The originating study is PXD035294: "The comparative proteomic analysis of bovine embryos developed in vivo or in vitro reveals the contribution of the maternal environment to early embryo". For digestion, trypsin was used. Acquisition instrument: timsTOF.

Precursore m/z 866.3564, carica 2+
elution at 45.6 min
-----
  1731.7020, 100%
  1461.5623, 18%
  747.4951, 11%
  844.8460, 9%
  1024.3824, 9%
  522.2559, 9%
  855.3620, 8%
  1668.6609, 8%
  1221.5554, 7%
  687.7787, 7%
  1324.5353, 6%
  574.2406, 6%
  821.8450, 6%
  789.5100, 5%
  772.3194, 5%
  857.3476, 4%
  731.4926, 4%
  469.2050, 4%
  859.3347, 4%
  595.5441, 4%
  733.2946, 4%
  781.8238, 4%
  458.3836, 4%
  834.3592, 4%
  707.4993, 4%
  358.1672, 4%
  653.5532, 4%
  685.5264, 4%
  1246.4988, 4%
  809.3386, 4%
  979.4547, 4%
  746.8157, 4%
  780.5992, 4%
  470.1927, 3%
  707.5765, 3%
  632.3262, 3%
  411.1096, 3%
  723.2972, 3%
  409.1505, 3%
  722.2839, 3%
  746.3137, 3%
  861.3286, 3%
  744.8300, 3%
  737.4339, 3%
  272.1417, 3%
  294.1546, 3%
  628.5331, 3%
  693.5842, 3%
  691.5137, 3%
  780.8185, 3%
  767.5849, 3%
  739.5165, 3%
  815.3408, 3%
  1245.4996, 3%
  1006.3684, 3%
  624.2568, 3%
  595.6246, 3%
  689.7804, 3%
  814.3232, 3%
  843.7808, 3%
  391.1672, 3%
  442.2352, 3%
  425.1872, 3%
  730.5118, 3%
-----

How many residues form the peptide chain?
The peptide is 15 residues long.

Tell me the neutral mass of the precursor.
Neutral mass: 1730.698 Da; formula: (m/z − 1.00728) × 2.

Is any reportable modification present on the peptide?
The answer is yes: oxidation on M10 and oxidation on M14.

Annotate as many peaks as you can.
522.26: y4, 855.36: y6, 1245.50: y10, 687.78: y11++, 1461.56: y12, 780.82: y13++, 809.34: y14++, 358.17: b4, 574.24: b6, 1024.38: b10, 391.17: y3-H2O, 722.28: y12-H2O++, 469.21: b5-H2O, 470.19: b5-NH3, 772.32: b8-H2O, 859.33: b9-H2O, 1006.37: b10-H2O, 834.36: p-CH4SO++, 857.35: p-H2O++, 1731.70: p, 1246.50: y10 M+1

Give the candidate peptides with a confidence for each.
NGVSESDTSM[Oxidation]WLDM[Oxidation]K (very high, 99%)

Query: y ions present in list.
y4, y6, y10, y11, y12, y13 and y14.

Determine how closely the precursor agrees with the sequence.
The calculated m/z equals 866.3637; accordingly, the error equals -8.4 ppm.